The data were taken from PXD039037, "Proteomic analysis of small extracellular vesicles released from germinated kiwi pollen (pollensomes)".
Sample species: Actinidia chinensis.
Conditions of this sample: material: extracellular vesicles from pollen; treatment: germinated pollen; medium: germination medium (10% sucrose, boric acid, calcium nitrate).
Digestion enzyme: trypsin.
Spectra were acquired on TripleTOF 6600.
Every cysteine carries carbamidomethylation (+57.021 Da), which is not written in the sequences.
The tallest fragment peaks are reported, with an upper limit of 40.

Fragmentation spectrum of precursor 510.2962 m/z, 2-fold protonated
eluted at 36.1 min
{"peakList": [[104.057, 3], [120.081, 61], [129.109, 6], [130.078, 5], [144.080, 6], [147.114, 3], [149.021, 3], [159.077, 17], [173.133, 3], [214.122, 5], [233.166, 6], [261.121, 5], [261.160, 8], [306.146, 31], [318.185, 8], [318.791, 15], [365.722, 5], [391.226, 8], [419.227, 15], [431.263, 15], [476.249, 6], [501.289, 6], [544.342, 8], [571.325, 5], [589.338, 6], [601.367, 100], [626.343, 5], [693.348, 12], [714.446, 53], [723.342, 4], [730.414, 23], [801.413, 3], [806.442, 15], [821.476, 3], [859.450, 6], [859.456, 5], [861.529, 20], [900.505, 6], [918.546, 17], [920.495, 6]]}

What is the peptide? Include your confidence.
- TGFLGLIGNK | 0.99

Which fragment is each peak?
imm(F) = 120.081 | y1 = 147.114 | b2 = 159.077 | y2 = 261.160 | b3 = 306.146 | y3 = 318.185 | b4 = 419.227 | y4 = 431.263 | b5 = 476.249 | precursor-H2O^2 = 501.289 | y5 = 544.342 | b6-H2O = 571.325 | b6 = 589.338 | y6 = 601.367 | y7 = 714.446 | y8 = 861.529 | y9 = 918.546